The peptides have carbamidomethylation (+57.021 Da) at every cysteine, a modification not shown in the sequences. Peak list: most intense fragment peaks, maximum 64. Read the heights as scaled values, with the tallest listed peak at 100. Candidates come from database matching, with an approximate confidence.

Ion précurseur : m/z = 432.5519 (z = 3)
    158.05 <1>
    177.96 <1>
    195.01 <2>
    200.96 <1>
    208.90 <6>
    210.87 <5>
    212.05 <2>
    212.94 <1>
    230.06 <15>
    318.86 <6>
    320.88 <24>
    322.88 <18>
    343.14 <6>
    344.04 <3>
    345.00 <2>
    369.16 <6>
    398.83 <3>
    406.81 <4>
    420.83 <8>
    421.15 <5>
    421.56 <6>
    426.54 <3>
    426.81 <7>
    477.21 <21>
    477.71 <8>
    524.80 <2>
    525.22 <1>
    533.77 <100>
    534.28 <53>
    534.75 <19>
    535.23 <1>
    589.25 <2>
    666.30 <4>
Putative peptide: TQLSEPDRHGR, probable
Explained intensity: 50%
Bonds covered: 3 of 10
Precursor neutral mass: 1294.634 Da
Order not shown by the fragments: T1-Q2, S4-P6, D7-R11
Labelled peaks: y5++ (320.88), y8++ (477.21), y9++ (533.77), b2 (230.06), b3 (343.14), p-H2O+++ (426.81)

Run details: The specimen is from Acidithiobacillus caldus. Conditions of this sample: material: planktonic cells. Digested with trypsin. Instrument of acquisition: LTQ Orbitrap Elite. Fragments were measured at unit resolution, so match them within 0.5 m/z.